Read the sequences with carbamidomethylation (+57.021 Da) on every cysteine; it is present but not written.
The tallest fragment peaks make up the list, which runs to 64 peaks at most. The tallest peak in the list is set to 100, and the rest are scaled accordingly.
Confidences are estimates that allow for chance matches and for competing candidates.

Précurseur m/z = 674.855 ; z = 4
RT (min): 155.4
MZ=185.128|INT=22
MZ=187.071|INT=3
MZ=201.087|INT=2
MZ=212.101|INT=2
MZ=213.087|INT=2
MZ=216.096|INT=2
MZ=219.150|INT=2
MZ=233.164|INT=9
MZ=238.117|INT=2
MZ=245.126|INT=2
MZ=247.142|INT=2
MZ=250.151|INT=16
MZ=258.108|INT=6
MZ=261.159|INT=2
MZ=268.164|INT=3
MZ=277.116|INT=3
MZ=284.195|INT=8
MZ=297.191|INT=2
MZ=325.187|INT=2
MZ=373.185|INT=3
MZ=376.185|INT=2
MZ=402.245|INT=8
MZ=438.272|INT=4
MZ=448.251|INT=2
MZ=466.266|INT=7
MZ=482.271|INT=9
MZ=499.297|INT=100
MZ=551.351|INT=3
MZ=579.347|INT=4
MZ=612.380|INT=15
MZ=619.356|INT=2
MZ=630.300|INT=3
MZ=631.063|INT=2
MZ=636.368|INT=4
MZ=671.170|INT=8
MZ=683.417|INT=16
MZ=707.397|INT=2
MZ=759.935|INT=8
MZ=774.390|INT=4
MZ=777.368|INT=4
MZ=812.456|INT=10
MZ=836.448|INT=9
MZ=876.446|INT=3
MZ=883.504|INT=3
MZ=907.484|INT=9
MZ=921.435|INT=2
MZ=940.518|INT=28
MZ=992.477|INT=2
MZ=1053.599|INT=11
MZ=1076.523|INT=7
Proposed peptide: AIVFETMEAGEPTGPILGAEALPGGLR (confidence 0.99)
Bonds covered: 13 of 26; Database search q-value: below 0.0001; Neutral mass: 2695.391 Da
Fragment annotation:
y4	402.245
y5	499.297
y5++	250.151
y6	612.380
y7	683.417
y8	812.456
y9	883.504
y10	940.518
y11	1053.599
y16++	759.935
b2	185.128
b3	284.195
b8	921.435
b9	992.477
y5-NH3	482.271
b7-H2O	774.390
internal-GE	187.071
internal-EA	201.087
internal-PGG	212.101
internal-VF-CO	219.150
internal-VF	247.142
internal-EAG	258.108
internal-GPI	268.164
internal-FE	277.116
internal-LPGG	325.187
internal-VFE	376.185
internal-PTGPI	466.266
internal-PTGPIL	579.347

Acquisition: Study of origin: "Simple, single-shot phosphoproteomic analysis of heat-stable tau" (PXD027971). The study covers Macaca mulatta and Rattus norvegicus. Recorded for this sample: material: dorsolateral prefrontal cortex; time: 7 years of age; age group: young; extract: heat-stable fraction, total lysate (unenriched). Proteins were cut into peptides with trypsin. Instrument of acquisition: Q Exactive.